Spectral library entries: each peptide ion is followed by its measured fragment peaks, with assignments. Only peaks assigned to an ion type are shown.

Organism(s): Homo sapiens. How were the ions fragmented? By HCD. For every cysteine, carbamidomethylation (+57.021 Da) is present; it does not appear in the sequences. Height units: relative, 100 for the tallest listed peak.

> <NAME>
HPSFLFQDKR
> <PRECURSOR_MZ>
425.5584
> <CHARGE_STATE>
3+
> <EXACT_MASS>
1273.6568
Peak & m/z & intensità & assegnazione \\
1 & 110.0712 & 100.0 & imm(H) \\
2 & 120.0806 & 77.9 & imm(F) \\
3 & 143.5969 & 6.3 & y2-NH3++ \\
4 & 157.0966 & 10.8 & int PS-CO \\
5 & 167.0809 & 6.8 & int PS-H2O \\
6 & 175.1184 & 30.1 & y1 \\
7 & 185.0913 & 9.5 & int PS \\
8 & 235.1195 & 32.3 & b2 \\
9 & 303.2126 & 74.3 & y2 \\
10 & 304.1386 & 5.3 & b3-H2O \\
11 & 314.1481 & 8.5 & int PSF-H2O \\
12 & 332.1586 & 11.1 & int PSF \\
13 & 347.1870 & 9.0 & y5++ \\
14 & 379.8714 & 5.1 & y9+++ \\
15 & 418.2393 & 21.3 & y3 \\
16 & 419.5566 & 9.4 & p-H2O+++ \\
17 & 445.2401 & 4.7 & int PSFL \\
18 & 451.2075 & 14.4 & b4-H2O \\
19 & 469.2171 & 21.6 & b4 \\
20 & 520.7803 & 12.5 & y8++ \\
21 & 529.2710 & 14.5 & y4-NH3 \\
22 & 546.2975 & 34.0 & y4 \\
23 & 554.3081 & 9.1 & a5 \\
24 & 564.2916 & 16.7 & b5-H2O \\
25 & 569.3039 & 26.8 & y9++ \\
26 & 582.3010 & 24.7 & b5 \\
27 & 676.3421 & 6.8 & y5-NH3 \\
28 & 693.3652 & 40.2 & y5 \\
29 & 729.3703 & 7.0 & b6 \\
30 & 806.4490 & 13.9 & y6 \\
31 & 953.5146 & 10.7 & y7 \\
32 & 1040.5510 & 12.9 & y8 \\
P(correct): 99%